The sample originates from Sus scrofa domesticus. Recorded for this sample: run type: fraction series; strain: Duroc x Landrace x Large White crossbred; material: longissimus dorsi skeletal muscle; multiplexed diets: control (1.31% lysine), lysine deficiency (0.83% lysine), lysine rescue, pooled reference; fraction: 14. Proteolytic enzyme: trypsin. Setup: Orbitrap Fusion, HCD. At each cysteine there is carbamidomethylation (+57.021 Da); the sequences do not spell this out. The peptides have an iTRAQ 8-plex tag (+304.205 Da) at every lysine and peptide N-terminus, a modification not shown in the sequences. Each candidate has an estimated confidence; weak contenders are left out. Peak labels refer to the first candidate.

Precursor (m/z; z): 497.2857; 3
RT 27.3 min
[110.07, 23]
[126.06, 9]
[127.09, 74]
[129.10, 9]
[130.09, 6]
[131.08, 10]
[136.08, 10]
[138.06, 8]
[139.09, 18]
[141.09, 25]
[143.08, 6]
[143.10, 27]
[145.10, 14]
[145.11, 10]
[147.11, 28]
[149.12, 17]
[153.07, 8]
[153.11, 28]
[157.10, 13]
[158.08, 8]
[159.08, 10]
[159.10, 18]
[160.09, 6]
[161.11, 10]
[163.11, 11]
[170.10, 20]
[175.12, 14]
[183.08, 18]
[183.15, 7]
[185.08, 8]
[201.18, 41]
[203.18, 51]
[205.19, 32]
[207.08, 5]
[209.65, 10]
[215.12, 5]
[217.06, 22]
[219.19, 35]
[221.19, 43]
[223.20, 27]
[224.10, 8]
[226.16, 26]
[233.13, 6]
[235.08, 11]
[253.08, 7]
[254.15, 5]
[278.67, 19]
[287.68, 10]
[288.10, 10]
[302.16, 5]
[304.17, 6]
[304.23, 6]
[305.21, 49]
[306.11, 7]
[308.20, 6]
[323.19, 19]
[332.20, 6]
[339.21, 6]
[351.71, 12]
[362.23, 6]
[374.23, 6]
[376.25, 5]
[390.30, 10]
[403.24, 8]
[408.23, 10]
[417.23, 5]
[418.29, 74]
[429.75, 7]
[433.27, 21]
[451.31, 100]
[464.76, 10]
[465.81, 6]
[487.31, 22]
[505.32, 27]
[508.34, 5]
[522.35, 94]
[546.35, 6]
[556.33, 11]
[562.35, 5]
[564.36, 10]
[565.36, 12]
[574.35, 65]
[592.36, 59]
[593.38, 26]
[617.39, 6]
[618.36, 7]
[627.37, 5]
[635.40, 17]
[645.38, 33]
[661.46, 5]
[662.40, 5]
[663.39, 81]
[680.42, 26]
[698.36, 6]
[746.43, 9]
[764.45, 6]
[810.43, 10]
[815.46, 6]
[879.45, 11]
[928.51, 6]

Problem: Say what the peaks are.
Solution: 451.31 (y_1), 522.35 (y_2), 593.38 (y_3), 680.42 (y_4), 418.29 (b_1), 505.32 (b_2), 592.36 (b_3), 663.39 (b_4), 810.43 (b_5), 662.40 (y_4-H2O), 332.20 (y_4-NH3++), 487.31 (b_2-H2O), 574.35 (b_3-H2O), 645.38 (b_4-H2O), 746.43 (b_5-CH4SO), 879.45 (b_6-H2O), 390.30 (a_1), 564.36 (a_3), 635.40 (a_4), 288.10 (internal-SAM[+15.9949]-H2O), 306.11 (internal-SAM[+15.9949])

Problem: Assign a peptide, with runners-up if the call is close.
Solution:
- LSSAM[+15.9949]SAAK: 99%

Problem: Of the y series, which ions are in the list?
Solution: y1, y2, y3 and y4.

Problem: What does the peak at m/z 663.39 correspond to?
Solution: It is b_4 at m/z 663.39: the first 4 residues (LSSA), charge 1+.

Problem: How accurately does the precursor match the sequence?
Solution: Error -5.3 ppm vs. calculated m/z 497.2883.